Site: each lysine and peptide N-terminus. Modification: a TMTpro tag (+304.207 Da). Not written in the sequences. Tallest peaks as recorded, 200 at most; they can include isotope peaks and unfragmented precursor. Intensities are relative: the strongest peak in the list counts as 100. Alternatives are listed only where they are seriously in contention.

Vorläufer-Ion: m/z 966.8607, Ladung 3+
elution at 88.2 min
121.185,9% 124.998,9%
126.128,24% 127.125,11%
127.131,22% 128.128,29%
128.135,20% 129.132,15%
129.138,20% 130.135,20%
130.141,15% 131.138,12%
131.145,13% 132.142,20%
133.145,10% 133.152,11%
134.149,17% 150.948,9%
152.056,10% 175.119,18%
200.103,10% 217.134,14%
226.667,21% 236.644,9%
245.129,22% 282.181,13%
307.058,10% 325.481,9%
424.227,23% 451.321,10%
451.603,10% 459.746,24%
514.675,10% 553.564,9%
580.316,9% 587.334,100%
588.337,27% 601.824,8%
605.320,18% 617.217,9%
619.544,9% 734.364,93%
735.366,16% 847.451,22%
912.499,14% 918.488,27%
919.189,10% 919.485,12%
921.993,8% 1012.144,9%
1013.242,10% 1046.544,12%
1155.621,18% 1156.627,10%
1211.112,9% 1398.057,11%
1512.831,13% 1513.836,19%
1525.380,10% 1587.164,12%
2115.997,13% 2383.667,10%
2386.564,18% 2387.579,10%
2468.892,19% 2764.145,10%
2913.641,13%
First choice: GGGEELAQLAGVPFLGSVPLDPALMR
Certainty: 90%
Also possible: none
Mods: only the fixed ones
Elemental formula: C124[13C]7H213N31[15N]2O38S
Monoisotopic mass: 2897.5646 Da
Explained intensity: 66%
Bond coverage: 10 of 25
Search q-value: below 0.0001
Measured neutral mass: 2897.560 Da
Peak assignments:
reporter: 126.128
reporter: 127.125
reporter: 127.131
reporter: 128.128
reporter: 128.135
reporter: 129.132
reporter: 129.138
reporter: 130.135
reporter: 130.141
reporter: 131.138
reporter: 131.145
reporter: 132.142
reporter: 133.145
reporter: 133.152
reporter: 134.149
y1: 175.119
int(AQ): 200.103
int(PF-CO): 217.134
int(PF): 245.129
int(PAL): 282.181
y5: 587.334
y5 13C: 588.337
b4: 605.320
b5: 734.364
b5 13C: 735.366
b6: 847.451
y8: 912.499
b7: 918.488
b7 13C: 919.485
b8: 1046.544
y11: 1155.621
y11 13C: 1156.627
y14: 1512.831
y14 13C: 1513.836

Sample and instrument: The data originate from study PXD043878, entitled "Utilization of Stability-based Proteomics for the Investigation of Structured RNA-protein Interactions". Origin (species): Homo sapiens. The sample: strain: LNCaP; material: nuclear lysate. The peptides result from digestion with trypsin. Instrument: Orbitrap Exploris 480; fragmentation: HCD.